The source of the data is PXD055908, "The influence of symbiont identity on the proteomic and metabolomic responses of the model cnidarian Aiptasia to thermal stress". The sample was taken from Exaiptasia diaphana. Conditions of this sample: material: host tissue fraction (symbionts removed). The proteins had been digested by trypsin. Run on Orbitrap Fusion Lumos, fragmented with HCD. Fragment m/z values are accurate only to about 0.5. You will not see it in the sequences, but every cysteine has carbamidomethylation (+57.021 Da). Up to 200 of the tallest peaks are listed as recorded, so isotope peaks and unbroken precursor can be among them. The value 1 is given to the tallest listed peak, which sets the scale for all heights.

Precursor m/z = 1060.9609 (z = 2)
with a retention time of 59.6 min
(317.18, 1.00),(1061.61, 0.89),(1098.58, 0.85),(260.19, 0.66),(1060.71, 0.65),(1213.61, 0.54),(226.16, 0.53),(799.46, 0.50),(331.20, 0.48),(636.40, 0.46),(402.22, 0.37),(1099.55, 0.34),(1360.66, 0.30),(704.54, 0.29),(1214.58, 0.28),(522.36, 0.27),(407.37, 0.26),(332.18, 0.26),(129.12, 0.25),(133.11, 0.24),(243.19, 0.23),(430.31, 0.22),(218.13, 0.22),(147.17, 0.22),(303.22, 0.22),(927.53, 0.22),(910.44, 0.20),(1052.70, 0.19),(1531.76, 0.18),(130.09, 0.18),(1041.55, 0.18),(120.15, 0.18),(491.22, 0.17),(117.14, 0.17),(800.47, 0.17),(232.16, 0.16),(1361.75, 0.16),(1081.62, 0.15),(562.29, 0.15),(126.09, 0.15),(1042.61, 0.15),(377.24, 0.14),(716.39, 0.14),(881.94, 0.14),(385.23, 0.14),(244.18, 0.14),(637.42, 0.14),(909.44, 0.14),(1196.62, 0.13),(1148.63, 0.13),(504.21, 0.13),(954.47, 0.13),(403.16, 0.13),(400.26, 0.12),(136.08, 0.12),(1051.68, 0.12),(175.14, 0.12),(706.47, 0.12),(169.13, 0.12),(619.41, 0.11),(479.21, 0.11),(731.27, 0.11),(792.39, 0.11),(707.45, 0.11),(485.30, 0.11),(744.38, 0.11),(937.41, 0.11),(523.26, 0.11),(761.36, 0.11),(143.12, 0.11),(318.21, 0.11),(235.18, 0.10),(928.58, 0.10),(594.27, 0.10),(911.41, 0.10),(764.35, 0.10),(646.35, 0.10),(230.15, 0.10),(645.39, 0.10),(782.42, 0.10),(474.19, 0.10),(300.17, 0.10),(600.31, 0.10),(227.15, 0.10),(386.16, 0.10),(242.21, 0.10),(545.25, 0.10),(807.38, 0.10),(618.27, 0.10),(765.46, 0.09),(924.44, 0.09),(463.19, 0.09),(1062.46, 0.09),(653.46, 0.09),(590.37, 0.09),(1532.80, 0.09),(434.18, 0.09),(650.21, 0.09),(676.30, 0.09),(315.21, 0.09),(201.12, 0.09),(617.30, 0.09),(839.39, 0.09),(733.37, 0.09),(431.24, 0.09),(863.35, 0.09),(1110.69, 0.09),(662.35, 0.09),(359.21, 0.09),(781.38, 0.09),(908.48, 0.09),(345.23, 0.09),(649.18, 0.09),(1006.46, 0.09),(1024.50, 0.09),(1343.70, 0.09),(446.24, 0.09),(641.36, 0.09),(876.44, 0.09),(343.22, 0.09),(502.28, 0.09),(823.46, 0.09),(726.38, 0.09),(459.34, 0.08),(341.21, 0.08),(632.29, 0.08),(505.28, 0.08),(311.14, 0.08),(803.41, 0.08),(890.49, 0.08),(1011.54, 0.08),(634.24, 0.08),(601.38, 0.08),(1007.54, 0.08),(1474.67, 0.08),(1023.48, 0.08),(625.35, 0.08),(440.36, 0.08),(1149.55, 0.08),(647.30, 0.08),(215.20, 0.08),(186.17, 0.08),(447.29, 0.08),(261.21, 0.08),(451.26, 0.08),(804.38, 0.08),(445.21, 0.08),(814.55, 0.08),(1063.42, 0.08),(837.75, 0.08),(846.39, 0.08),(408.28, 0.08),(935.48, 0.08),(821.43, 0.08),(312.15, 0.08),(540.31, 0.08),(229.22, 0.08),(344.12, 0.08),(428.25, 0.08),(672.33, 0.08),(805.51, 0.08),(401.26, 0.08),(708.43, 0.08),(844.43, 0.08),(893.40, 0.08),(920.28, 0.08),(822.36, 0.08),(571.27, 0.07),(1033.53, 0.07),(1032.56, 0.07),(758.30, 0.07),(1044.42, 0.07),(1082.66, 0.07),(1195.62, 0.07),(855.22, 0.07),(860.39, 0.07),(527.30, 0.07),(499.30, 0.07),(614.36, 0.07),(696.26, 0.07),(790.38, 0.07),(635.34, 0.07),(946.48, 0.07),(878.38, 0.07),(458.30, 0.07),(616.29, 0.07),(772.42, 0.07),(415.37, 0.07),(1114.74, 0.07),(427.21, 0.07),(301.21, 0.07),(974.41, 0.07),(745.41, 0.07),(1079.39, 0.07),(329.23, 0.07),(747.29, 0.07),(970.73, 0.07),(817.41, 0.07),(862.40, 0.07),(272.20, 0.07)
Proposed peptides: {"VCGLCGNFDGNQYNDFLK": "very strong, 99%"}
Intensity explained: 39%
Cleavages seen: 14 of 17
Protein match: VWFD domain-containing protein (A0A913X183)
Position in protein: 184-201
Protein's organism: Exaiptasia diaphana
Interpreted peaks:
120.15 imm(F)
129.12 y1-H2O
136.08 imm(Y)
147.17 y1
232.16 a2
242.21 y2-H2O or b2-H2O
243.19 y2-NH3
260.19 b2 or y2
317.18 b3
402.22 a4
407.37 y3
408.28 y3 M+1
430.31 b4
431.24 b4 M+1
522.36 y4
523.26 y4 M+1
562.29 a5
590.37 b5
619.41 y5-NH3 or a6
636.40 y5
637.42 y5 M+1
647.30 b6
733.37 a7
744.38 b7-NH3
761.36 b7
782.42 y6-NH3
799.46 y6
800.47 y6 M+1
846.39 y14++
890.49 b8-H2O
908.48 b8
910.44 y7-NH3
911.41 y7-NH3 M+1
927.53 y7
928.58 y7 M+1
1006.46 b9-NH3
1023.48 b9
1024.50 y8-NH3
1041.55 y8
1042.61 y8 M+1
1098.58 y9
1099.55 y9 M+1
1195.62 y10-H2O
1196.62 y10-NH3
1213.61 y10
1214.58 y10 M+1
1360.66 y11
1361.75 y11 M+1
1474.67 y12
1531.76 y13
1532.80 y13 M+1